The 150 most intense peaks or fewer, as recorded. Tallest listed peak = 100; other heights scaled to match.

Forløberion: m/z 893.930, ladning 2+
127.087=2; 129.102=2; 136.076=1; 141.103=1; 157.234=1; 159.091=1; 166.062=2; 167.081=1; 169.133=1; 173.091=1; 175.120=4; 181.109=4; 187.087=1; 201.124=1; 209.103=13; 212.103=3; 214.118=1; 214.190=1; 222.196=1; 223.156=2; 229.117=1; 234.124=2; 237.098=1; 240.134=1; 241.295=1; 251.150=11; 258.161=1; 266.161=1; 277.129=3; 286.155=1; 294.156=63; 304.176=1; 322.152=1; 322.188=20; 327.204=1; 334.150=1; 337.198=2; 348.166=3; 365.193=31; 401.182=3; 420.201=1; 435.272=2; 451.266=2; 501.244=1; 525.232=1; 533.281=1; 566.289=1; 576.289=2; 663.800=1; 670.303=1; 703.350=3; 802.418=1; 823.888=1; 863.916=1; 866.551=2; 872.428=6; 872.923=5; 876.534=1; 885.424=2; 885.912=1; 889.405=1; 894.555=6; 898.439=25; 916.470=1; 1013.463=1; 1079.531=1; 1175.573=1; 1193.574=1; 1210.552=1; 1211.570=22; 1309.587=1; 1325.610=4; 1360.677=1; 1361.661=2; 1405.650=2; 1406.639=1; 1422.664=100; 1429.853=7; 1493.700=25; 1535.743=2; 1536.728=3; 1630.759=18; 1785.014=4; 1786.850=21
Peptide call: [Carbamyl]-IHAPNPTDGYNEIFR
Assignment confidence: very likely
Other possibilities: nothing close
PTMs: carbamylation on the N-terminus; Chemical formula: C79H115N23O25; Calculated monoisotopic mass: 1785.8434 Da; Bonds covered: 10 of 14; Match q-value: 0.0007; Protein match: Uncharacterized protein (NEMVEDRAFT_v1g243058, A7S5T2); Residues: 182-196; Measured neutral mass: 1785.845 Da; Stretches of unproven order: P6-T7, G9-E12
Fragment assignments: a_1 at 129.102, Imm-Y at 136.076, y_1 at 175.120, internal HA-CO at 181.109, internal HA at 209.103, internal PN at 212.103, a_2 at 266.161, b_2 at 294.156, y_2-H2O at 304.176, y_2 at 322.188, a_3 at 337.198, b_3 at 365.193, internal HAPN at 420.201, y_3 at 435.272, internal PNPTD at 525.232, b_5 at 576.289, y_7 at 898.439, y_8 at 1013.463, y_10 at 1211.570, y_11 at 1325.610, y_12-NH3 at 1405.650, y_12 at 1422.664, y_13 at 1493.700, y_14 at 1630.759, precursor at 1786.850

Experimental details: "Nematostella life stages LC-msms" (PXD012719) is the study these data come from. The sample under study is from Nematostella vectensis. The digesting enzyme was trypsin. Measurements were performed with Q Exactive as the instrument. Multiply charged fragments may be listed at their singly charged m/z, since the data were charge-deconvoluted.